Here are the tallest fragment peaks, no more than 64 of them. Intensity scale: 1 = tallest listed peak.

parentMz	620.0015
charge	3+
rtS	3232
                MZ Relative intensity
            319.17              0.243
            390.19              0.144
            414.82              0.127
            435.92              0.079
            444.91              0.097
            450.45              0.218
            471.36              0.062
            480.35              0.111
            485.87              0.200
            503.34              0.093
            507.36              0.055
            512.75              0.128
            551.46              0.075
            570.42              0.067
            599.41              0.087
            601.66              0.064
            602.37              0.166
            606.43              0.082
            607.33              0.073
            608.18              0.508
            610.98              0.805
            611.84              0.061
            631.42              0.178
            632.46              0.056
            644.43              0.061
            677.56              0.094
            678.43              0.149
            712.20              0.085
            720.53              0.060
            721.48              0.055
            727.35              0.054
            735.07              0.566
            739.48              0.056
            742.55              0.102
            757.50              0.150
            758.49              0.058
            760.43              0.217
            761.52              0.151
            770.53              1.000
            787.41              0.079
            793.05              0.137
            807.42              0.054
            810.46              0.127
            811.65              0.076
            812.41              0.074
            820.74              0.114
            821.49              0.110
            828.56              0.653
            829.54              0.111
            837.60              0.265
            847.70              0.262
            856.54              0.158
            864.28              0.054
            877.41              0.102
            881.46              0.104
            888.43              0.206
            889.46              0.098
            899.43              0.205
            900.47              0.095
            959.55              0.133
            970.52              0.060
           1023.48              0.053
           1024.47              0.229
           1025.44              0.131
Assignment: LAATEASLAAAQEQLATAK
Posterior probability: 0.99
Mods: none
Elemental formula: C79H136N22O29
Theoretical neutral mass: 1856.9844 Da
Intensity explained: 62%
Bonds covered: 12 of 18
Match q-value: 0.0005
Order taken from the database: L1-A2, A3-S7, T17-A18
Fragment assignments:
- y3, 319.17
- y4, 390.19
- b9(2+), 414.82
- y8(2+), 444.91
- b10(2+), 450.45
- y9-H2O(2+), 471.36
- y9(2+), 480.35
- b11(2+), 485.87
- y5, 503.34
- y11(2+), 551.46
- y12(2+), 608.18
- y6, 631.42
- y6 iso1, 632.46
- b7, 644.43
- b15(2+), 735.07
- b8-H2O, 739.48
- b8, 757.50
- b8 iso1, 758.49
- y7, 760.43
- b16(2+), 770.53
- b9-H2O, 810.46
- b9-H2O iso1, 811.65
- b9 or y17-H2O(2+), 828.56
- y17(2+), 837.60
- b18(2+), 856.54
- b10-H2O, 881.46
- y8, 888.43
- y8 iso1, 889.46
- b10, 899.43
- b10 iso1, 900.47
- y9, 959.55
- b11, 970.52

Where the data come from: Peptides were generated by digestion with trypsin. Fragmentation: CID; instrument: LTQ Orbitrap Velos. Expect fragment mass errors of up to 0.5 m/z.